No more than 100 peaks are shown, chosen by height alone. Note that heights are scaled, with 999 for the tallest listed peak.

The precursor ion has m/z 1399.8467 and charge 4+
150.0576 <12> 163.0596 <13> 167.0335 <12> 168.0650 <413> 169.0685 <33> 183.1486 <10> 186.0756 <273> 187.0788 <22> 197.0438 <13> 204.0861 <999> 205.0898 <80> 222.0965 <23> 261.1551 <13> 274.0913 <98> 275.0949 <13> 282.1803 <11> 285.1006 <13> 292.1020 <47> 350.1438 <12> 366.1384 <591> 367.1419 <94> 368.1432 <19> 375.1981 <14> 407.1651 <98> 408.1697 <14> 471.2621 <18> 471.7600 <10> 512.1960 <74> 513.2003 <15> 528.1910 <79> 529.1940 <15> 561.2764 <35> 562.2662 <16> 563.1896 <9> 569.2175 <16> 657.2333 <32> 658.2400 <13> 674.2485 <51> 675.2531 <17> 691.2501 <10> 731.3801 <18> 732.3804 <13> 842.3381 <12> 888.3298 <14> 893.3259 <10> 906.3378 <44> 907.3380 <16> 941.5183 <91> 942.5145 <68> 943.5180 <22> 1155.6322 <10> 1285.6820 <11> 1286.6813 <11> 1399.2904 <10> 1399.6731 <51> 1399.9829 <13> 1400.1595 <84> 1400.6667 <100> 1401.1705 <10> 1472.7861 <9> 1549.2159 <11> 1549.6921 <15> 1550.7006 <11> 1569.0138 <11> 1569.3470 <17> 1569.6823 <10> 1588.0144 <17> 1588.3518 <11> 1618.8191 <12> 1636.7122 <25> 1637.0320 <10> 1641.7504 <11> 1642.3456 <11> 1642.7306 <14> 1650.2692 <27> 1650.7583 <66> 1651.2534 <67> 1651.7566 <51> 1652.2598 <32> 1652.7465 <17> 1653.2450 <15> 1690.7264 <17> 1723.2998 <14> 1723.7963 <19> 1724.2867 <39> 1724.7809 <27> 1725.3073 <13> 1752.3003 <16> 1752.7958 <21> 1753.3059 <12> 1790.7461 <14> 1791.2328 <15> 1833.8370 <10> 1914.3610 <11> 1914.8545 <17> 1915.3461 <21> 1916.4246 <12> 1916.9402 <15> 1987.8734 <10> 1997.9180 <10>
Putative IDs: {"M[+15.9949]HYDQSQPPYYNVTAMNVPIAVWNGGK, glycosylated (about 2499 Da of glycan, composition uncertain), taking the precursor as the M+1 isotope peak": "very likely"}
Measured neutral mass: 5595.358 Da
Explained peaks: y3 (261.1551), y4 (375.1981), y5 (561.2764), y7 (731.3801), y9 (941.5183), y9(2+) (471.2621), b2 (285.1006), b7 (906.3378), b7-CH4SO (842.3381), b7-H2O (888.3298), HexNAc-2H2O oxonium (168.0650), HexNAc-H2O oxonium (186.0756), HexNAc oxonium (204.0861), HexHexNAc oxonium (366.1384), HexHexNAcFuc oxonium (512.1960), Hex2HexNAc oxonium (528.1910), Y1(2+) (1650.2692), Y1+Fuc(2+) (1723.2998), PIA internal (282.1803), HexNAc-2H2O oxonium 13C (169.0685), HexNAc-H2O oxonium 13C (187.0788), HexNAc oxonium 13C (205.0898), HexHexNAc oxonium 13C (367.1419), HexHexNAc oxonium 13C2 (368.1432), y9(2+) 13C (471.7600), HexHexNAcFuc oxonium 13C (513.2003), Hex2HexNAc oxonium 13C (529.1940), y7 13C (732.3804), b7 13C (907.3380), y9 13C (942.5145), y9 13C2 (943.5180), Y1(2+) 13C (1650.7583), Y1(2+) 13C2 (1651.2534), Y1(2+) 13C3 (1651.7566), Y1+Fuc(2+) 13C (1723.7963), Y1+Fuc(2+) 13C2 (1724.2867), Y1+Fuc(2+) 13C3 (1724.7809)

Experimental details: Tissue samples come in paired C and N pieces from nine donors (G2–G10), possibly cancer and adjacent normal tissue. Plasma and RB samples were processed in triplicate with additional pretreatment variants (SMSC, RPR). Proteins were cut into peptides with trypsin. Fragmentation = HCD.